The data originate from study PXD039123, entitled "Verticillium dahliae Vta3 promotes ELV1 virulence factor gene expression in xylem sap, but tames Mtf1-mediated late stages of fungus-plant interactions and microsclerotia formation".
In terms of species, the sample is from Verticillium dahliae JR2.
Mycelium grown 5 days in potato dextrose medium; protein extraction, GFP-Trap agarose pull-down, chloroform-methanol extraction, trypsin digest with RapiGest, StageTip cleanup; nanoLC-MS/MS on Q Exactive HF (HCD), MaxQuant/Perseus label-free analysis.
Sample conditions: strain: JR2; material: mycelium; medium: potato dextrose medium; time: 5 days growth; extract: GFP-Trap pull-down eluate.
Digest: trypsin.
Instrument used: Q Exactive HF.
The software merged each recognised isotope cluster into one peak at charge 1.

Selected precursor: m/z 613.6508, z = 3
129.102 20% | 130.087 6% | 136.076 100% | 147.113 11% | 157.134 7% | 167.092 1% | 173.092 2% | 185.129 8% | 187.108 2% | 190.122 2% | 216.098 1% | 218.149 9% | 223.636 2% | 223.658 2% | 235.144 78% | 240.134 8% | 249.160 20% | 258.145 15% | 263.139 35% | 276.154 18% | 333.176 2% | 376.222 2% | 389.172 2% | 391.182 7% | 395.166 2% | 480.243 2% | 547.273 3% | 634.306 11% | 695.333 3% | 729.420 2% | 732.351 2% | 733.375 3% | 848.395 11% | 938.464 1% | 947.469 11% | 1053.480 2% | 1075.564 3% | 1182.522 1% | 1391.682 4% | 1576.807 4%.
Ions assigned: 129.102: y1-H2O; 130.087: y1-NH3; 136.076: imm Y; 147.113: y1; 157.134: int. IA-CO; 173.092: int. AT; 185.129: int. IA; 187.108: int. VS; 235.144: a2; 258.145: y2-H2O; 263.139: b2; 276.154: y2; 376.222: b3; 391.182: y3; 547.273: y5; 634.306: y6; 733.375: y7; 848.395: y8; 947.469: y9; 1075.564: y10; 1576.807: y15
Suggested sequence: YVIATSEKVDVSGVDEK
Confidence in the match: 99%
Other contenders: n/a
PTMs: none | Formula: C80H131N19O30 | Theoretical neutral mass: 1837.9309 Da | Share of listed intensity explained: 84% | Cleavages seen: 11 of 16 | Protein's organism: Verticillium dahliae | Measured neutral mass: 1837.931 Da | Residues whose order the peaks leave open: Y1-V2, A4-E7, G13-V14